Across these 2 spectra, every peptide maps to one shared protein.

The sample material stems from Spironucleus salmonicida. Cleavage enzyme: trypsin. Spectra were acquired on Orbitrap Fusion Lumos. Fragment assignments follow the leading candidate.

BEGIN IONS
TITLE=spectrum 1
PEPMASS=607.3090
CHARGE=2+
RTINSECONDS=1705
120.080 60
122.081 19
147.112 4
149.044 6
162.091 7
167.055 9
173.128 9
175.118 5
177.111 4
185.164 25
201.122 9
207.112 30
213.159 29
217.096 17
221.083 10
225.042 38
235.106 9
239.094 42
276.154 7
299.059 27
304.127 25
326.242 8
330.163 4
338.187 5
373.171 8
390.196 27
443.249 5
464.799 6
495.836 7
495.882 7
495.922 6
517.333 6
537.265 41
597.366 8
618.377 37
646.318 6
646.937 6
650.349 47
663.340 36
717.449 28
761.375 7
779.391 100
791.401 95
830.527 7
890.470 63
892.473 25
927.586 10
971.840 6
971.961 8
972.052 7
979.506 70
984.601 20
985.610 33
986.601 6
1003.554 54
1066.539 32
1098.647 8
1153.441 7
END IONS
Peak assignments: imm F = 120.08; y(1) = 147.11; int SI-CO = 173.13; int SI = 201.12; a(2) = 207.11; b(2)-H2O = 217.10; b(2) = 235.11; y(2) = 276.15; b(3)-H2O = 304.13; int SIE = 330.16; y(3)-NH3 = 373.17; y(3) = 390.20; int SIEI = 443.25; y(4) = 537.27; y(5) = 650.35; y(6)-H2O = 761.38; y(6) = 779.39; y(7) = 892.47; y(8) = 979.51; y(9) = 1066.54
Putative peptide: FSSIEIFNEK
Estimated confidence: 0.99
Other candidates: none found
Likely co-fragmented peptide: INGPLVTITGVK/2 at m/z 606.37, with y(5) = 517.33; y(6) = 618.38; y(7) = 717.45; y(8) = 830.53; y(9) = 927.59; y(10) = 984.60; y(11) = 1098.65

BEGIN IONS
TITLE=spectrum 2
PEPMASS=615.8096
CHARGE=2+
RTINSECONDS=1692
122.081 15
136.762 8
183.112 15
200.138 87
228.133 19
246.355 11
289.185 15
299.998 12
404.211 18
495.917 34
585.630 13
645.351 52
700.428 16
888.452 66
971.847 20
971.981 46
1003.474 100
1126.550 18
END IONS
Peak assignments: a(2) = 200.14; b(2) = 228.13; y(3) = 289.19; y(4) = 404.21; y(6) = 645.35; y(8) = 888.45; y(9) = 1003.47
Putative peptide: NLDGWLQDAAK
Estimated confidence: 0.99
Other candidates: none found

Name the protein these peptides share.
Kinesin-like protein (SS50377_16259, V6LT35).

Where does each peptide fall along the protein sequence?
FSSIEIFNEK (129-138), NLDGWLQDAAK (403-413).

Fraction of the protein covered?
They cover 21 of 714 residues (3%).